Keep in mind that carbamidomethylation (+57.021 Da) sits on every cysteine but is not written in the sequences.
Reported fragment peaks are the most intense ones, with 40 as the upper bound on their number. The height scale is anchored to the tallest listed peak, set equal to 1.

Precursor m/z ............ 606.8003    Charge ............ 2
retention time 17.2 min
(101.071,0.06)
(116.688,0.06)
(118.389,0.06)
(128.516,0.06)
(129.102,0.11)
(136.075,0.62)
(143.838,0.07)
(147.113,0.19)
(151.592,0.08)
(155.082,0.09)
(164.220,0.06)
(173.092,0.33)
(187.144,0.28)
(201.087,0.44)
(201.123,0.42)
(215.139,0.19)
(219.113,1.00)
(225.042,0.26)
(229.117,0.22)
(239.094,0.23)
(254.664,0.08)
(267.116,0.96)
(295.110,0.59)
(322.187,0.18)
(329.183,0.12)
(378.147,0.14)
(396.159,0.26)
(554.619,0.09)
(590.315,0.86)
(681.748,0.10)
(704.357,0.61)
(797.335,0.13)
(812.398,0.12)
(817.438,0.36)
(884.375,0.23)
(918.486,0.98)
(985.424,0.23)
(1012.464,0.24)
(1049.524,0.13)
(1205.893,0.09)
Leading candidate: YMTLNPSSATK
Confidence: firm, 99%
Precursor error: +0.3 ppm | Explained intensity: 60% | Cleavages seen: 6 of 10 | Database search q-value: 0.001 | Measured neutral mass: 1211.586 Da | Order taken from the database: P6-T10
Peak identities:
918.486  y9
267.116  a2
590.315  y6
136.075  immonium Y
704.357  y7
295.110  b2
817.438  y8
173.092  AT internal
187.144  TL-CO internal
396.159  b3
215.139  TL internal
147.113  y1
378.147  b3-H2O
1049.524  y10
329.183  TLN internal
129.102  y1-H2O
155.082  AT-H2O internal

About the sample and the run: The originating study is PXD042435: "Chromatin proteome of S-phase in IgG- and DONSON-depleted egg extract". The sample under study is from Xenopus laevis. Sample details: material: egg extract replicating chromatin; fraction: band 04. Protease for the digest: trypsin. The experiment used Orbitrap Fusion Lumos as its mass spectrometer.